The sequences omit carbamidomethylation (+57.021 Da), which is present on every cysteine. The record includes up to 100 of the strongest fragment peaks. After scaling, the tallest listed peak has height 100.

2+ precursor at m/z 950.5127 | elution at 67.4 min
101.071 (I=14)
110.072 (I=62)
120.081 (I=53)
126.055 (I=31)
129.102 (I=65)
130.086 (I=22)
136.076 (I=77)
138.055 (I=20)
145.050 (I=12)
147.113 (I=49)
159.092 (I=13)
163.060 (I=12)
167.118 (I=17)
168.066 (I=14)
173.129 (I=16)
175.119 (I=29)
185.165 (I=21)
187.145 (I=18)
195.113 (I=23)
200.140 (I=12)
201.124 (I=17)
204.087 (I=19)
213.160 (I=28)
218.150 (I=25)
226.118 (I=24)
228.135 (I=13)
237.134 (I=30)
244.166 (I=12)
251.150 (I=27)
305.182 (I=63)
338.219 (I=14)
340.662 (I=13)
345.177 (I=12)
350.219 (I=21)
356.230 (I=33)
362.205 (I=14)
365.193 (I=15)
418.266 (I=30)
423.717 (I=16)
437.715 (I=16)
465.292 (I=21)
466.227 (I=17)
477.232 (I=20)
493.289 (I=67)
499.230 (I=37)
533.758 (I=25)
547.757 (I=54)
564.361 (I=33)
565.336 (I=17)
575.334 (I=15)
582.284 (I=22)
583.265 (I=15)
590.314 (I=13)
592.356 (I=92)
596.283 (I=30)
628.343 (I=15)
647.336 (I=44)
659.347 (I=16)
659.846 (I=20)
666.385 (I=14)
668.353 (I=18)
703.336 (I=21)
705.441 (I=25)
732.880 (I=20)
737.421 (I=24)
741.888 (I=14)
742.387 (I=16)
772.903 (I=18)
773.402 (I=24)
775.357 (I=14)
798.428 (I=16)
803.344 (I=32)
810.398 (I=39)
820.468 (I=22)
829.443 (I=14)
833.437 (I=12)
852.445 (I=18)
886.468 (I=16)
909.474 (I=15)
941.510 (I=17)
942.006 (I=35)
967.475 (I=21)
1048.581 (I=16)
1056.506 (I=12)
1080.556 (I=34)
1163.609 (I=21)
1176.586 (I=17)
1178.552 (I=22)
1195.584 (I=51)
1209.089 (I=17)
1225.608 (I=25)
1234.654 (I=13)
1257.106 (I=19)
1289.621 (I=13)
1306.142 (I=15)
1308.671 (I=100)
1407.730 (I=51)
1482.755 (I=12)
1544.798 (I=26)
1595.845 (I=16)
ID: KNLHVIDLDDATFLSAK (99%)
Modified residues: none | Formula: C85H138N22O27 | Theoretical neutral mass: 1899.0102 Da | Mass error: +0.4 ppm | Backbone bonds with an ion: 16 of 16 | Species: Homo sapiens | Measured neutral mass: 1899.011 Da | Residues whose order the peaks leave open: none
Identified fragments:
110.07  immonium H
120.08  immonium F
129.10  y_1-H2O
130.09  y_1-NH3
147.11  y_1
185.17  int(VI-CO)
200.14  y_2-H2O
201.12  y_2-NH3
213.16  int(VI)
218.15  y_2
226.12  b_2-NH3
228.14  int(NL)
237.13  int(HV)
251.15  int(LH)
305.18  y_3
338.22  b_3-H2O
350.22  int(LHV)
356.23  b_3
365.19  int(NLH)
418.27  y_4
465.29  a_4
493.29  b_4
564.36  a_5
565.34  y_5
575.33  b_5-NH3
592.36  b_5
659.35  b_12-H2O++
659.85  b_12-H2O++ isotope
666.39  y_6
668.35  b_12++
705.44  b_6
732.88  b_13-H2O++
737.42  y_7
741.89  b_13++
742.39  b_13++ isotope
772.90  y_14++
773.40  y_14++ isotope
798.43  b_14++
820.47  b_7
829.44  y_15++
833.44  b_15-NH3++
852.45  y_8
886.47  y_16++
941.51  precursor-H2O++
942.01  precursor-NH3++
967.48  y_9
1048.58  b_9
1080.56  y_10
1163.61  b_10
1178.55  y_11-NH3
1195.58  y_11
1234.65  b_11
1308.67  y_12
1407.73  y_13
1482.76  b_13
1544.80  y_14
1595.85  b_14

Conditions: Taxonomy: Homo sapiens. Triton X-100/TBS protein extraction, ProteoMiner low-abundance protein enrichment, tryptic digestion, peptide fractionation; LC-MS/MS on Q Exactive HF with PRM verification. Experimental condition: material: kidney tissue; method: LC-MS/MS, Q Exactive HF. The proteins had been digested by trypsin. The experiment used HCD for fragmentation.